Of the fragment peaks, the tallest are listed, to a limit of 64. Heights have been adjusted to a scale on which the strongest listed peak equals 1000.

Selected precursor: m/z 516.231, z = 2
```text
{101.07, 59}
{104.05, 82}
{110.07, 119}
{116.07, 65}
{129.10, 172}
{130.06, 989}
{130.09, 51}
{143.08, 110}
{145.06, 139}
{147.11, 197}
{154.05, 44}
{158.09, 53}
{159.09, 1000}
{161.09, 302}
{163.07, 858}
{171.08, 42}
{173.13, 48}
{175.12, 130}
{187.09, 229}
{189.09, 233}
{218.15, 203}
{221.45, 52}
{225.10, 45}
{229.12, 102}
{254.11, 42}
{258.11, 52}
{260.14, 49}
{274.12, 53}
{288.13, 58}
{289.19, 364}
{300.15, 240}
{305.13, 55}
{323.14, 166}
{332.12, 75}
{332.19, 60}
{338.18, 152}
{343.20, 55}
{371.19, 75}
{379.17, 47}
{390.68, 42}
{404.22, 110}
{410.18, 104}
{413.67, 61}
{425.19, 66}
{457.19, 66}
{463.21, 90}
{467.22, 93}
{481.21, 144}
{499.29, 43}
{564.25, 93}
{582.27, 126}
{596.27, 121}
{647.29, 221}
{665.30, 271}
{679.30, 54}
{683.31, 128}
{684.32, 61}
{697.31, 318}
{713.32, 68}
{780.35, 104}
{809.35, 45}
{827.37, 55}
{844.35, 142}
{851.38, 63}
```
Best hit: NAHSATTWSG, very high
Modifications: none
Bonds covered: 6 of 9
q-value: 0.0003
Organism: Streptomyces avidinii
Measured neutral mass: 1030.447 Da
Termini: one end was not made by the enzyme
Explained peaks:
- 163.07: y2
- 323.14: b3
- 410.18: b4
- 481.21: b5
- 582.27: b6
- 683.31: b7
- 145.06: y2-H2O
- 305.13: b3-H2O
- 463.21: b5-H2O
- 564.25: b6-H2O
- 665.30: b7-H2O
- 851.38: b8-H2O
- 158.09: a2
- 110.07: imm(H)
- 159.09: imm(W)

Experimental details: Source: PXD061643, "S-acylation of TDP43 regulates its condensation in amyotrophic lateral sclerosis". Taxonomy: Homo sapiens. SH-SY5Y cells expressing TurboID-TDP43-Flag, its C244A mutant, or a control vector were incubated with 50 µM biotin for 16 h. Cells were lysed in RIPA or urea buffer, biotinylated proteins were pulled down with streptavidin beads, and samples were analysed on a Q Exactive. Recorded for this sample: strain: SH-SY5Y; material: cells; genotype: TurboID-TDP43 C244A mutant; extract: streptavidin pull-down. Digestion was done with trypsin. Acquisition: HCD on Q Exactive.